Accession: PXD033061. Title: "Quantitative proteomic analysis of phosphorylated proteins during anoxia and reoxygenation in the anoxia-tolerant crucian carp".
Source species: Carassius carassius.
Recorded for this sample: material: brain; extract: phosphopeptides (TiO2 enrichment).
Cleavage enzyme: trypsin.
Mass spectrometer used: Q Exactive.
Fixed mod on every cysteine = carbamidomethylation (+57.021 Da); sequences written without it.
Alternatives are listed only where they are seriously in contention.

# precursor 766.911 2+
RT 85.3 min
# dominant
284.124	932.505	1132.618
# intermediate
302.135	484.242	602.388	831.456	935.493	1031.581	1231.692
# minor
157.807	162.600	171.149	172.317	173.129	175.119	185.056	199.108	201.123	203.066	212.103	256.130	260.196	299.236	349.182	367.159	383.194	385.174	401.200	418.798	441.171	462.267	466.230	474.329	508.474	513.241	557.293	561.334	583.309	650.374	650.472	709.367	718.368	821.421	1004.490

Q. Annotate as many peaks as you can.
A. 1132.618 = y11; 932.505 = y9; 284.124 = b3-H2O; 1031.581 = y10; 302.135 = b3; 602.388 = y6; 1231.692 = y12; 831.456 = y8; 484.242 = b5-H2O; 474.329 = y4; 201.123 = internal VT; 203.066 = b2; 583.309 = b6-H2O; 383.194 = b4-H2O; 401.200 = b4; 173.129 = internal VT-CO; 185.056 = b2-H2O; 260.196 = y2

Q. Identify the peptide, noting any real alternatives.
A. DSVVTVTNDGATILK
Posterior probability: 0.99